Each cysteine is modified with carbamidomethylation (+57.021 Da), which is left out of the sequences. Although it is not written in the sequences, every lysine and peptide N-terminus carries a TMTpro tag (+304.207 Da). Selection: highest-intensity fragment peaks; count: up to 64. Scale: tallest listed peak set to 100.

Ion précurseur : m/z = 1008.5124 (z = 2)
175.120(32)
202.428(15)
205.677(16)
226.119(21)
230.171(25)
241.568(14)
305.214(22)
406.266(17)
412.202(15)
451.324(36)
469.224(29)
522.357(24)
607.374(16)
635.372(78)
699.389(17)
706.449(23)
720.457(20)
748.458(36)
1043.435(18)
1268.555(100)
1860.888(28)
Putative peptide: TTQIPQWCVEYMR [near certain]
Mods: only the fixed ones | Calculated monoisotopic mass: 2014.9929 Da | Precursor mass error: +8.6 ppm | Bond coverage: 6 of 12 | Organism: Mus musculus | Measured neutral mass: 2015.010 Da
Assignments:
mz,ion
175.120,y(1)
226.119,int(PQ)
305.214,tag ion
406.266,b(1)
412.202,int(PQW)
469.224,y(3)
607.374,a(3)
635.372,b(3)
720.457,a(4)
748.458,b(4)
1043.435,y(7)
1268.555,y(9)

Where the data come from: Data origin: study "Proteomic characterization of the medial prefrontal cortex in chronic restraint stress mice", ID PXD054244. The specimen is from Mus musculus. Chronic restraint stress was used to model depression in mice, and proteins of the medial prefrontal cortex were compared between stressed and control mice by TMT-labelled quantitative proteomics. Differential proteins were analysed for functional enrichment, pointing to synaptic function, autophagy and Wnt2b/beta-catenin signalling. Sample conditions: material: medial prefrontal cortex. Proteolysis was carried out with trypsin. Note that the instrument was Orbitrap Fusion Lumos.